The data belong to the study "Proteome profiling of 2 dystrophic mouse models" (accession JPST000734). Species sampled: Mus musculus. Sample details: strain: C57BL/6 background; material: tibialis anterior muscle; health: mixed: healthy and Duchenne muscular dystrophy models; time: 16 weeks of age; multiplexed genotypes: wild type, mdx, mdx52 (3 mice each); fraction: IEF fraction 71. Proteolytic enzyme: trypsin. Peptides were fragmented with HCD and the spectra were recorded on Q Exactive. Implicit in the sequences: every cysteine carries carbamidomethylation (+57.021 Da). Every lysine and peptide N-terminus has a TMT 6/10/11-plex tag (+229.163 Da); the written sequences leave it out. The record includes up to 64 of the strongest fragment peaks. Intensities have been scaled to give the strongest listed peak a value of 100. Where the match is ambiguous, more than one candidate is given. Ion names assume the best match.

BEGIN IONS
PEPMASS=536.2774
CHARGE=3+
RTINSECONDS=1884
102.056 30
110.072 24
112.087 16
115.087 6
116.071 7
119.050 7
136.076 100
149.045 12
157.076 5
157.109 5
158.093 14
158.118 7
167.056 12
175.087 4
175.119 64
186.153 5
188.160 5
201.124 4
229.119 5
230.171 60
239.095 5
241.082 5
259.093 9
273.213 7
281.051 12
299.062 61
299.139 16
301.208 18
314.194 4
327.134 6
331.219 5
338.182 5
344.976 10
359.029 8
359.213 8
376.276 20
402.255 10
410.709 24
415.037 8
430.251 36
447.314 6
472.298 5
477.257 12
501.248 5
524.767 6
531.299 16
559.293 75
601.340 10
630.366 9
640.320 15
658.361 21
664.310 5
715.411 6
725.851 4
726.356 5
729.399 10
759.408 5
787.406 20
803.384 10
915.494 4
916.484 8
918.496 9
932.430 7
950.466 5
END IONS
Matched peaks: 102.056: imm(E), 112.087: imm(R-NH3), 136.076: imm(Y), 157.109: y1-H2O, 158.093: y1-NH3, 175.119: y1, 201.124: int. EV-CO, 229.119: int. EV, 230.171: tag ion, 241.082: int. EE-H2O, 259.093: int. EE, 273.213: a1, 299.139: int. YY-CO, 301.208: b1, 314.194: y2-NH3, 327.134: int. YY, 331.219: y2, 402.255: a2, 410.709: y5^2+, 430.251: b2, 477.257: y3-NH3, 524.767: y7^2+, 531.299: a3, 559.293: b3, 630.366: a4, 640.320: y4-NH3, 658.361: b4, 759.408: a5, 787.406: b5, 803.384: y5-NH3, 932.430: y6-NH3, 950.466: b6
Candidate: AEEVEYYYRR
How sure: very strong, 99%
Next best: none
Mods: only the fixed ones | Molecular formula: C70[13C]4H108N17[15N]O22 | Precursor mass error: +7.1 ppm | Backbone bonds with an ion: 8 of 9 | Source protein: Kinesin light chain 2 (Klc2, O88448) | Protein positions: 339-348 | Stretches of unproven order: none